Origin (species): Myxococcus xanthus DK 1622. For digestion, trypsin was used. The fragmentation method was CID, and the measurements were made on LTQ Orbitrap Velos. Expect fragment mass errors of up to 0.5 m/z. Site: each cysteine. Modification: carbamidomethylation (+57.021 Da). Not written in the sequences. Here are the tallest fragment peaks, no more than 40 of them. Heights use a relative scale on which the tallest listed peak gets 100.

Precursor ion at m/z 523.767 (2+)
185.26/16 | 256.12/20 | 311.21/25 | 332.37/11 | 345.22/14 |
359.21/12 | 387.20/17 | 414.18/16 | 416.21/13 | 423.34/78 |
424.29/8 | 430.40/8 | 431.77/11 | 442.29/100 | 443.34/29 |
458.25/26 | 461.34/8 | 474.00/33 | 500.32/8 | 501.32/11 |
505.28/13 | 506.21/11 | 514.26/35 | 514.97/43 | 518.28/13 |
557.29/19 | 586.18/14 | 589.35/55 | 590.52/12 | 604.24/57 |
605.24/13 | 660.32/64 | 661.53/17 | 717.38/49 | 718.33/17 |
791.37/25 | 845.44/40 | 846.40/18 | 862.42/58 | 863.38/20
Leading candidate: IAAMAAGEQGK
Estimated confidence: confident, 99%
Elemental formula: C43H75N13O15S; Theoretical neutral mass: 1045.5226 Da; Intensity explained: 40%; Bonds covered: 6 of 10; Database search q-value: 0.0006; Protein: DSBA-like thioredoxin domain protein (MXAN_3206, Q1D7G6); Residues: 19-29; Organism: Myxococcus xanthus; Cleavage: one end was not made by the enzyme; Stretches of unproven order: I1-A2, E8-K11
Peak identities: b2 185.26, b3 256.12, a4 359.21, b4 387.20, y9²⁺ 431.77, b5 458.25, y4 461.34, a6 or y5-NH3 501.32, precursor-H2O²⁺ 514.97, y5 518.28, b7 586.18, y6 589.35, y6 iso1 590.52, y7 660.32, y8 791.37, y9 862.42, y9 iso1 863.38